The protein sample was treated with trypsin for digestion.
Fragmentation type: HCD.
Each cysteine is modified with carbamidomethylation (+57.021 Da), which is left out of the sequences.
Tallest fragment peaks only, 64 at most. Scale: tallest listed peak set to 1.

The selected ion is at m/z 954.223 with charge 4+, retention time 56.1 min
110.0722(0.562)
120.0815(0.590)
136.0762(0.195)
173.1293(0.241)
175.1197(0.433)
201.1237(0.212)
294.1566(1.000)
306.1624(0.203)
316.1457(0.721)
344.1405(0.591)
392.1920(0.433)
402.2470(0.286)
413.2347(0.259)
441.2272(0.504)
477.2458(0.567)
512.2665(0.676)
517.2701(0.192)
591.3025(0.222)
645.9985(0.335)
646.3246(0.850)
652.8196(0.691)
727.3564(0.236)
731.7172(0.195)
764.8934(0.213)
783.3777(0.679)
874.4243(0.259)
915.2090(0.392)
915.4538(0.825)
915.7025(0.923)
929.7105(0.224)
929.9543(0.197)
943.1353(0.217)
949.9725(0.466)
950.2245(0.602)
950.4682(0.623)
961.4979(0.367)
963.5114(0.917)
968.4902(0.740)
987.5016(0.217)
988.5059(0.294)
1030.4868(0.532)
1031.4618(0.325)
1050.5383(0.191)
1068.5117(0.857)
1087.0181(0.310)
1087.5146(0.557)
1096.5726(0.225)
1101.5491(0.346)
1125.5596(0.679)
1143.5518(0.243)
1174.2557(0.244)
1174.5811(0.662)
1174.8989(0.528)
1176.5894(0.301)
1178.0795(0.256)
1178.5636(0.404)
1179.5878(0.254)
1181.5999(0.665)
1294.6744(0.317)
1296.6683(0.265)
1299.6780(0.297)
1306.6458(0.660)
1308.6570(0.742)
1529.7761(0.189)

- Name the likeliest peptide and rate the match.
  - VGHFASQFLGYQQHDSQELLSFLLDGLHEDLNR | 0.99

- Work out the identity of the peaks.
  110.0722 H immonium, 120.0815 F immonium, 136.0762 Y immonium, 173.1293 int LS-CO, 175.1197 y1, 201.1237 int LS, 294.1566 b3, 392.1920 y6²⁺, 402.2470 y3, 413.2347 a4, 441.2272 b4, 477.2458 y8²⁺, 512.2665 b5, 517.2701 y4, 591.3025 y10²⁺, 646.3246 y5, 727.3564 b7, 764.8934 y13²⁺, 783.3777 y6, 874.4243 b8, 915.2090 y31⁴⁺, 915.4538 y31⁴⁺ M+1, 915.7025 y31⁴⁺ M+2, 943.1353 y24³⁺, 949.9725 precursor-NH3⁴⁺, 950.2245 precursor-NH3⁴⁺ M+1, 950.4682 precursor-NH3⁴⁺ M+2, 987.5016 b9, 1030.4868 b18²⁺, 1068.5117 y9, 1087.0181 b19²⁺, 1087.5146 b19²⁺ M+1, 1101.5491 y28³⁺, 1143.5518 b20²⁺, 1174.2557 y30³⁺, 1174.5811 y30³⁺ M+1, 1178.0795 b21-H2O²⁺, 1178.5636 b21-NH3²⁺, 1181.5999 y10, 1294.6744 y11